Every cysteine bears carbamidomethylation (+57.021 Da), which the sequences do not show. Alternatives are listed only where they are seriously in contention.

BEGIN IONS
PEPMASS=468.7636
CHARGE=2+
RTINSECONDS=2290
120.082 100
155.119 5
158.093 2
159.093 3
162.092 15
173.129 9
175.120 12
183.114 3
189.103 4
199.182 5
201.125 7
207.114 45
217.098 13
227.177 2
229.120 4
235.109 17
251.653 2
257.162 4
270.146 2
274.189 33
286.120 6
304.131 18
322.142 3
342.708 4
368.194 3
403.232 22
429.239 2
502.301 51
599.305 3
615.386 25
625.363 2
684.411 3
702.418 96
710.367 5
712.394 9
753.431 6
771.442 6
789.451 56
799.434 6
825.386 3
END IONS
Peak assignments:
imm. F	120.082
y1-NH3	158.093
internal-SL-CO	173.129
y1	175.120
internal-SL-H2O	183.114
internal-SL	201.125
a2	207.114
b2-H2O	217.098
internal-VE	229.120
b2	235.109
y4++	251.653
y2-NH3	257.162
y2	274.189
b3-H2O	304.131
b3	322.142
y6-H2O++	342.708
y3	403.232
internal-SLVE	429.239
y4	502.301
y5	615.386
y6-H2O	684.411
y6	702.418
y7-H2O	771.442
y7	789.451
Hits:
* FSSLVEVR: 0.99
PTMs: none
Elemental formula: C42H69N11O13
Monoisotopic mass: 935.5076 Da
Mass error: +5.3 ppm
Intensity explained: 87%
Protein: Ephrin type-A receptor 7 (EPHA7, Q15375)
Neutral mass: 935.513 Da
Order not shown by the fragments: none

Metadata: Material from Homo sapiens was analysed. MS/MS fragmentation: HCD.